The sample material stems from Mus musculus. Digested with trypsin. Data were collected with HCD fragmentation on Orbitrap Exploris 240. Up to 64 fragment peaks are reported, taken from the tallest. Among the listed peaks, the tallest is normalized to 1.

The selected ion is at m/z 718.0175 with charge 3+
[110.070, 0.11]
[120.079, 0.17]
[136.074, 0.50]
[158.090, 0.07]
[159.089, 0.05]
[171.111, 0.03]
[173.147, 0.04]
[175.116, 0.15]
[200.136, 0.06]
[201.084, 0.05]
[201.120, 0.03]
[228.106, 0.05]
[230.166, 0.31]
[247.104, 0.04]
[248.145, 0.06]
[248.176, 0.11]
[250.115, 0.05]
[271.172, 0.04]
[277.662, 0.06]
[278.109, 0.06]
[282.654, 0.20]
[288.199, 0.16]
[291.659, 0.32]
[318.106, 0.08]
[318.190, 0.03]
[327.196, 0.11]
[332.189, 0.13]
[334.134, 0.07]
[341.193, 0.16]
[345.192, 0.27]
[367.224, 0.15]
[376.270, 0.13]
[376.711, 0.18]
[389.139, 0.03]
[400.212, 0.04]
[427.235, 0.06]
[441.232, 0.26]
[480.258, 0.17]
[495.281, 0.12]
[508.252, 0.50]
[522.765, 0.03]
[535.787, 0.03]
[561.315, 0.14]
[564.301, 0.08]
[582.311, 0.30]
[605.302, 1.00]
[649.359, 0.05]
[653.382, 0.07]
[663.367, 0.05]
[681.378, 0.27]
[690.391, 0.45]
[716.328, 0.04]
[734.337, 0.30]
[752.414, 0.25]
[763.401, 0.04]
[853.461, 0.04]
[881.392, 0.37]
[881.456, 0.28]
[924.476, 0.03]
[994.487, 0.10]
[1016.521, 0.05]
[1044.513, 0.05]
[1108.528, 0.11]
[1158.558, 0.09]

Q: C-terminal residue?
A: Arginine, i.e. R.

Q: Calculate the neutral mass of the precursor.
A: 2151.031 Da. Working: subtract the proton mass 1.00728 from the m/z, then multiply by 3.

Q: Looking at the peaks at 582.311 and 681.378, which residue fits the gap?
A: The step is 99.067; valine (V) has residue mass 99.068 and matches it.

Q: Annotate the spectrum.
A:
mz,ion
110.070,imm. H
120.079,imm. F
136.074,imm. Y
158.090,y1-17
171.111,int(VA)
175.116,y1
201.084,int(AE)
230.166,whole tag
248.145,b2(2+)
250.115,int(YN-28)
271.172,y2-17
278.109,int(YN)
282.654,b3-18(2+)
288.199,y2
291.659,b3(2+)
318.106,int(EGM)
332.189,b4-18(2+)
334.134,int(FEG)
341.193,b4(2+)
367.224,b1
376.711,b5(2+)
400.212,y3-17
441.232,b6(2+)
495.281,b2
522.765,b7(2+)
564.301,b3-18
582.311,b3
605.302,y5
653.382,a4
663.367,b4-18
681.378,b4
716.328,y6-18
734.337,y6
752.414,b5
853.461,a6
881.456,b6
994.487,y8
1016.521,a7
1044.513,b7
1108.528,y9
1158.558,b8

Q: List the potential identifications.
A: [TMT6plex]-HQSVAEYNIFEGMELR [0.99]

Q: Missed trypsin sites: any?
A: No site was missed.

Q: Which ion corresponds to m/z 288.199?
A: m/z 288.199 corresponds to y2, i.e. the last 2 residues (LR), charge 1+.

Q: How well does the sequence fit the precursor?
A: Expected m/z 718.0280; deviation -14.6 ppm.

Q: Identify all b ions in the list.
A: b1, b2, b3, b4, b5, b6, b7 and b8.